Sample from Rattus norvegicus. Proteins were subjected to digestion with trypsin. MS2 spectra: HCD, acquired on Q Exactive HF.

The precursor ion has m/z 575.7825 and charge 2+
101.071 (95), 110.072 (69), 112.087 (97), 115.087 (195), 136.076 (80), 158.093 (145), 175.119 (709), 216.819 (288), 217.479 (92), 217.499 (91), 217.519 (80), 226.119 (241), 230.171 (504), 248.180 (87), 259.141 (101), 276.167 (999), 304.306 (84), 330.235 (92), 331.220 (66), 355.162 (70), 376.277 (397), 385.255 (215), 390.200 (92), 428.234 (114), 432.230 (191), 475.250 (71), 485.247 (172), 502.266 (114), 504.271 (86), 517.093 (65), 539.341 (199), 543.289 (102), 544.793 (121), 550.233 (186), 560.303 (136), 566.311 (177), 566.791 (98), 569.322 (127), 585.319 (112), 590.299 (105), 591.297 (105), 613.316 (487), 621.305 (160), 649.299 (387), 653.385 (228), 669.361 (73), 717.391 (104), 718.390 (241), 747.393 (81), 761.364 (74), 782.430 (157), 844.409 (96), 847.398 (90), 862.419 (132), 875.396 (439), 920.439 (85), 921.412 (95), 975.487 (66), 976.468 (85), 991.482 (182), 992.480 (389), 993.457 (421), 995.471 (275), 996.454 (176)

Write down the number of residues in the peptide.
A total of 7 residues.

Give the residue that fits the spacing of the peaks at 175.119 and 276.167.
The distance between the peaks is 101.048, which fits the residue mass of threonine (T), 101.048.

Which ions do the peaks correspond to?
112.087 [imm(R-NH3)], 158.093 [y1-NH3], 175.119 [y1], 230.171 [whole tag], 259.141 [y2-NH3], 276.167 [y2], 390.200 [b1], 502.266 [y4], 550.233 [b2], 621.305 [a3], 649.299 [b3], 761.364 [y6], 847.398 [a5], 875.396 [b5]

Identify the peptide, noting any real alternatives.
1. (+229.16)-C(+57.02)C(+57.02)VPETR (confidence 95%)

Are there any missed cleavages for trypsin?
The peptide contains none.